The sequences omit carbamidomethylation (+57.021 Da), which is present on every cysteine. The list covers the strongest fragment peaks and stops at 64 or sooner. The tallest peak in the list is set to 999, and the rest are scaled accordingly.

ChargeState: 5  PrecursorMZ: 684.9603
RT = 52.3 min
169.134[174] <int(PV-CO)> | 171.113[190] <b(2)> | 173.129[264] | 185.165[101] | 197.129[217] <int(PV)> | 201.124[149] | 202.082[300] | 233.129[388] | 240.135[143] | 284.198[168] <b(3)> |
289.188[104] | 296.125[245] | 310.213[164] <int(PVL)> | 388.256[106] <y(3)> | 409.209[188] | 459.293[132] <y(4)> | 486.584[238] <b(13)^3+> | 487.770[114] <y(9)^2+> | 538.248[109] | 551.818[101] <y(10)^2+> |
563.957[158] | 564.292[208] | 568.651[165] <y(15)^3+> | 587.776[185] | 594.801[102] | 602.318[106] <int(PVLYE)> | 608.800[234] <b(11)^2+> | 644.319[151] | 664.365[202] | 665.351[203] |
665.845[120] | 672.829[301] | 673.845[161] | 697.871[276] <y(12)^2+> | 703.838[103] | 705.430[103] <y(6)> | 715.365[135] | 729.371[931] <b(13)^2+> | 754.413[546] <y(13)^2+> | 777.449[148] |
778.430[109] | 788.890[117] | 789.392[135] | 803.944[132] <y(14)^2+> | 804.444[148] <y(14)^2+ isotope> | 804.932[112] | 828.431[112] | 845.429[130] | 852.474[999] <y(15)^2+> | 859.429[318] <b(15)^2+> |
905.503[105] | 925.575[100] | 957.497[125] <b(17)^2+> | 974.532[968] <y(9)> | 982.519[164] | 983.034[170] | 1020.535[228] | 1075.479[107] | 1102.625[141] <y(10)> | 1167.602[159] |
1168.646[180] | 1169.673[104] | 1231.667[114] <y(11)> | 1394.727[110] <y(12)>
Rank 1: LGLVECVNHGHLQPYPVLYEKPGDFVAQIK
Assignment confidence: confident, 99%
Modifications: only the fixed ones; Calculated mass: 3419.7700 Da; Error: -1.4 ppm; Intensity explained: 53%; Protein: ERBB-3 BINDING PROTEIN 1 (EBP1, Q96327); Precursor neutral mass: 3419.765 Da; Order not fixed by the main ion series: L1-G2, V4-H11, L12-Q13, P14-Y15, P22-D24, F25-V26, Q28-K30
Probable second peptide in the scan: SNFDQLFEVAAK, 2+, precursor 684.84. Ions: b(2) 202.082, y(3) 289.188, y(6) 664.365, y(7) 777.449, y(9) 1020.535, y(10) 1167.602

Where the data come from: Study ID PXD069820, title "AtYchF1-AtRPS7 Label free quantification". This one is from Arabidopsis thaliana. Experimental condition: material: whole seedlings; time: 11 days old. enzyme=trypsin. Precursors were fragmented using HCD; instrument: Orbitrap Fusion Lumos.